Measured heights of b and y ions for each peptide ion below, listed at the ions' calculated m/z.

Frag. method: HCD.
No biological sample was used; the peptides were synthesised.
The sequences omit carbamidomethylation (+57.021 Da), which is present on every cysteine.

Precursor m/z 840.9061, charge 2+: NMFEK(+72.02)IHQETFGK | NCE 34
147.113 39 y_1
204.134 65 y_2
246.091 70 b_2
351.203 36 y_3
393.159 64 b_3
452.250 28 y_4
522.202 16 b_4
580.309 18 y_9++
581.293 25 y_5
615.285 5 b_9++
709.352 31 y_6
718.364 14 y_11++
722.318 17 b_5
835.402 9 b_6
846.410 100 y_7
959.495 50 y_8
972.461 8 b_7
1100.519 10 b_8
1159.611 33 y_9
1229.562 9 b_9
1288.653 23 y_10
1435.722 37 y_11

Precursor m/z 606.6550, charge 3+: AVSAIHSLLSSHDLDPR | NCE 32
171.113 13 b_2
175.119 10 y_1
258.145 3 b_3
272.172 100 y_2
308.158 1 y_5++
329.182 4 b_4
376.688 1 y_6++
387.199 1 y_3
442.266 2 b_5
463.720 1 y_8++
490.282 1 b_10++
500.283 1 y_4
576.804 1 y_10++
579.325 3 b_6
602.328 1 b_12++
615.310 1 y_5
620.320 1 y_11++
659.841 4 b_13++
666.357 2 b_7
688.849 7 y_12++
716.383 1 b_14++
745.392 1 y_13++
752.369 1 y_6
773.897 9 b_15++
779.441 1 b_8
824.426 1 y_15++
839.401 1 y_7
892.525 1 b_9
926.433 2 y_8
979.557 2 b_10
1039.517 1 y_9
1152.601 1 y_10
1239.633 1 y_11
1318.675 1 b_13
1376.692 5 y_12

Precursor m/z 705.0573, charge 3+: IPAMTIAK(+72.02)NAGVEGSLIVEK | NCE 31
147.113 34 y_1
211.144 14 b_2
276.155 28 y_2
282.181 6 b_3
301.200 1 y_5++
375.224 51 y_3
413.222 9 b_4
449.757 28 b_8++
488.308 22 y_4
506.778 11 b_9++
514.269 31 b_5
542.297 59 b_10++
570.808 11 b_11++
601.392 13 y_5
620.342 4 b_12++
627.353 19 b_6
684.863 3 b_13++
688.424 10 y_6
698.391 36 b_7
713.374 5 b_14++
745.445 66 y_7
756.890 2 b_15++
800.451 1 y_15++
813.432 1 b_16++
850.975 1 y_16++
869.974 1 b_17++
874.488 100 y_8
898.507 21 b_8
919.508 1 b_18++
973.556 13 y_9
1012.550 14 b_9
1030.578 59 y_10
1083.587 7 b_10
1101.615 7 y_11
1140.608 16 b_11
1215.658 5 y_12
1239.677 1 b_12
1512.773 1 b_15

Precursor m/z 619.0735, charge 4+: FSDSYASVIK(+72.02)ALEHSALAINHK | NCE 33
147.113 15 y_1
235.108 25 b_2
284.172 25 y_2
350.135 9 b_3
398.215 36 y_3
437.167 17 b_4
495.778 19 y_9++
501.947 4 y_13+++
511.299 23 y_4
539.642 9 y_14+++
560.299 10 y_10++
582.336 36 y_5
600.230 10 b_5
616.841 22 y_11++
652.359 62 y_12++
671.267 9 b_6
695.420 21 y_6
752.418 100 y_13++
758.299 11 b_7
766.457 16 y_7
808.960 74 y_14++
853.489 25 y_8
854.415 7 b_15++
857.368 8 b_8
858.494 18 y_15++
902.010 38 y_16++
937.528 25 y_17++
990.548 28 y_9
1019.060 6 y_18++
1119.591 21 y_10
1232.675 18 y_11
1303.712 20 y_12

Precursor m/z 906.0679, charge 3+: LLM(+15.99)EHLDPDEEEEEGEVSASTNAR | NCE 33
175.119 18 y_1
227.175 7 b_2
246.156 3 y_2
360.199 4 y_3
461.247 9 y_4
540.755 5 b_9++
548.279 34 y_5
619.316 41 y_6
640.312 7 b_5
669.798 8 b_11++
706.348 100 y_7
734.319 6 b_12++
753.396 11 b_6
798.840 4 b_13++
805.416 60 y_8
868.423 37 b_7
934.459 17 y_9
991.480 56 y_10
1080.503 10 b_9
1120.523 24 y_11
1209.546 14 b_10
1249.566 7 y_12
1338.588 12 b_11
1467.631 9 b_12
1596.673 6 b_13

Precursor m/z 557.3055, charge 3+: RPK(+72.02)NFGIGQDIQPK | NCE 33
147.113 14 y_1
227.642 2 b_3++
243.158 1 y_4++
244.166 31 y_2
254.161 4 b_2
284.664 3 b_4++
358.198 7 b_5++
364.701 1 y_6++
372.224 5 y_3
386.709 11 b_6++
393.211 1 y_7++
443.251 2 b_7++
449.753 1 y_8++
454.277 5 b_3
471.761 1 b_8++
485.308 9 y_4
535.791 1 b_9++
568.320 32 b_4
593.304 1 b_10++
600.335 20 y_5
715.389 6 b_5
728.394 8 y_6
772.410 84 b_6
785.415 100 y_7
885.494 15 b_7
898.499 7 y_8
942.516 5 b_8
955.521 5 y_9
1070.574 1 b_9
1102.589 1 y_10
1185.601 4 b_10
1298.685 1 b_11